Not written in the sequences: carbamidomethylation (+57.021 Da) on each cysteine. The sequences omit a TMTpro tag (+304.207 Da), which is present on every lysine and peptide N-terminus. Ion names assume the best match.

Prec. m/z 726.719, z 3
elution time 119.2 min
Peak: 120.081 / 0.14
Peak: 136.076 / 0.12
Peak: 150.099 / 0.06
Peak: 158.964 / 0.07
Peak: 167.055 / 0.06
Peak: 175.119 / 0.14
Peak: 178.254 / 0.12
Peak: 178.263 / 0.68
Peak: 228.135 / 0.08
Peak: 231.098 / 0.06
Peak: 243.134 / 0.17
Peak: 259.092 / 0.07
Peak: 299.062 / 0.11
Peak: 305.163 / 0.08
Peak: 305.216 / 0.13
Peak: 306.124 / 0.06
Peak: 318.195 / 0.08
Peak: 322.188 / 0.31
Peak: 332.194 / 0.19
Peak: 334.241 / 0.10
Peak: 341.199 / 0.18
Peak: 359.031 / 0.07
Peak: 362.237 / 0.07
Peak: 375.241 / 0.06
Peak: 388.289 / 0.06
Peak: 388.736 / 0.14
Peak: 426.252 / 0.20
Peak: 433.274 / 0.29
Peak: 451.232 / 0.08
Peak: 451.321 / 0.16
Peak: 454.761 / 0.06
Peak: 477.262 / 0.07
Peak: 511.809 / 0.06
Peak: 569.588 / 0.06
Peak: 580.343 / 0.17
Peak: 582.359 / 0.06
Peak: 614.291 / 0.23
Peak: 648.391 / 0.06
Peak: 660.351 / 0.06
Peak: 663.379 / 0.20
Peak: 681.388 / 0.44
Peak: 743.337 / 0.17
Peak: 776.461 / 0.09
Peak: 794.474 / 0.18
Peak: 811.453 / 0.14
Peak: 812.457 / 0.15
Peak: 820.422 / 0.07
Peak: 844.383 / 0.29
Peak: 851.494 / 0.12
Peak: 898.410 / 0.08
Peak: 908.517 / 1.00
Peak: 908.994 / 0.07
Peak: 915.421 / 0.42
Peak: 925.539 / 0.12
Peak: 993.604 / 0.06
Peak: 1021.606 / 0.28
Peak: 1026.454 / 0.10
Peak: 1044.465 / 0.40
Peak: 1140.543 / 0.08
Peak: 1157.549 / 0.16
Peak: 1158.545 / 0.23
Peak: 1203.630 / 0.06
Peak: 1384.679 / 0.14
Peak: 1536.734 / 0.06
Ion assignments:
175.12 → y1
322.19 → y2
451.23 → y3
614.29 → y4
743.34 → y5
844.38 → y6
915.42 → y7
1044.47 → y8
1157.55 → y9
1384.68 → y12
433.27 → b1
580.34 → b2
681.39 → b3
794.47 → b4
851.49 → b5
908.52 → b6
1021.61 → b7
305.16 → y2-NH3
1026.45 → y8-H2O
663.38 → b3-H2O
776.46 → b4-H2O
993.60 → a7
228.14 → internal IGG
231.10 → internal TE
243.13 → internal LE
120.08 → imm F
136.08 → imm Y
305.22 → whole tag
1158.55 → y9+i
Peptide candidates: {"QFTIGGLLEATEYEFR": "99%"}
Chemical formula: C94[13C]7H153N21[15N]2O30
Theoretical neutral mass: 2177.1329 Da
Explained intensity: 62%
Cleavages seen: 15 of 15
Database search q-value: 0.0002
Organism: Mus musculus
Order not fixed by the main ion series: none

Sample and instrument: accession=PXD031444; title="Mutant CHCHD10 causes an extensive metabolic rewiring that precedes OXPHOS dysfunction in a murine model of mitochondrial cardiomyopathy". Sample: Mus musculus. Conditions of this sample: material: heart. The protease here was trypsin. For these measurements the instrument was Orbitrap Fusion Lumos and fragmentation was done by HCD.